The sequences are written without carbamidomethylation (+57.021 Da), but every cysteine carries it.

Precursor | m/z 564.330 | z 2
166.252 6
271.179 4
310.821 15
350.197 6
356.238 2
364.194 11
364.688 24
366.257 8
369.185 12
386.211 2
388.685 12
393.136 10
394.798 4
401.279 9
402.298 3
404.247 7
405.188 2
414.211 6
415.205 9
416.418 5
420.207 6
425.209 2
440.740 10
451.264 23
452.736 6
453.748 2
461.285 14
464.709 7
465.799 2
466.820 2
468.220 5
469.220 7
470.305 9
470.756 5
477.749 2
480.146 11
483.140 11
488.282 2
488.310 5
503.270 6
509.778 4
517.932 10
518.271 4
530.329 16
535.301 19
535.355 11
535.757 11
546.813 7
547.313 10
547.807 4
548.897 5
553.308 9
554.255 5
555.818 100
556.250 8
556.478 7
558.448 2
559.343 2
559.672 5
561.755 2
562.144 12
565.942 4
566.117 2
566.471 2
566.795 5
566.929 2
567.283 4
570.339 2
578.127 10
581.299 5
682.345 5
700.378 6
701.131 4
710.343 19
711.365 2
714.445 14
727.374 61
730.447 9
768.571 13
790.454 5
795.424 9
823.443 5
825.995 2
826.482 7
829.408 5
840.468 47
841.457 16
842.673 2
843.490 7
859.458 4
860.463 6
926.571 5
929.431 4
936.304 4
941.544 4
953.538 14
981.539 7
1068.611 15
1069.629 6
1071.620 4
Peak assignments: 271.179: y2-NH3, 364.194: b6++, 386.211: a3, 414.211: b3, 468.220: b4-NH3, 530.329: y4, 555.818: prec-NH3++, 581.299: b5-NH3, 710.343: b6-NH3, 714.445: y6, 727.374: b6, 823.443: b7-NH3, 826.482: y7-NH3, 840.468: b7, 843.490: y7, 953.538: b8
Leading candidate: RQEALELIR - 0.99
Mods: none
Chemical formula: C48H86N16O15
Monoisotopic mass: 1126.6459 Da
Observed mass: 1126.645 Da
Residues the ladder does not order: R1-Q2, A4-L5

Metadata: The sample originates from Ovis aries. Proteomic profiling of biodegradable small-diameter tissue-engineered vascular grafts explanted from the sheep carotid artery after long-term implantation, to find molecular signatures of graft remodelling or failure. Grafts are compared with intact contralateral carotid arteries from the same animals. Digestion: trypsin. Mass spectrometer: timsTOF Pro.